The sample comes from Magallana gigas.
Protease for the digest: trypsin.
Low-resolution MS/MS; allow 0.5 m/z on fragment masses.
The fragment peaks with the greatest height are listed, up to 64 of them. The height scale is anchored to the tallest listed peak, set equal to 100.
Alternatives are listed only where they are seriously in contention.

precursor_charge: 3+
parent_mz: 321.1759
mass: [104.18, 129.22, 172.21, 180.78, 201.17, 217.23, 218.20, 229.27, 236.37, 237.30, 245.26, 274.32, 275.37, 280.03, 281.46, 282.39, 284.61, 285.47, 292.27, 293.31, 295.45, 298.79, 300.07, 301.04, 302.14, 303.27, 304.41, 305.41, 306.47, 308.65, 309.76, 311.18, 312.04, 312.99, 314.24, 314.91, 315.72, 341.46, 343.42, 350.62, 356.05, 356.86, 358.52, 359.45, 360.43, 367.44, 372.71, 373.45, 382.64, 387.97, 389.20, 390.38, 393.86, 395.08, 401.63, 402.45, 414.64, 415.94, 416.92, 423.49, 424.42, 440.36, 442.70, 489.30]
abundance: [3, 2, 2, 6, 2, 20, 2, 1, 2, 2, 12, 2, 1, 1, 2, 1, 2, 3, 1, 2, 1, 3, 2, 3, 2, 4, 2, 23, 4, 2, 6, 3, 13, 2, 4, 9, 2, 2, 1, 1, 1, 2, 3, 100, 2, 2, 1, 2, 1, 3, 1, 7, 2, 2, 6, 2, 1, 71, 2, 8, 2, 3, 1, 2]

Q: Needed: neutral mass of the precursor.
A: A neutral mass of 960.506 Da follows from (m/z − 1.00728) × 3.

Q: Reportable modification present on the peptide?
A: None to report.

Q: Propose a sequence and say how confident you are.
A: MIVEEGKR - 99%

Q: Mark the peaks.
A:
| m/z | ion |
|---|---|
| 359.45 | y6^2 |
| 415.94 | y7^2 |
| 217.23 | a2 |
| 245.26 | y4^2 or b2 |
| 303.27 | y2 |

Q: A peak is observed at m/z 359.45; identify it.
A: Ion: y6^2. m/z: 359.45. Corresponds to the last 6 residues (VEEGKR), charge 2+.

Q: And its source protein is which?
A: T-complex protein 1 subunit epsilon (A0A8W8MZP4), residues 391 to 398; number of other genes with the same peptide: 8.

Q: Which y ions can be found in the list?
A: y2, y6 and y7.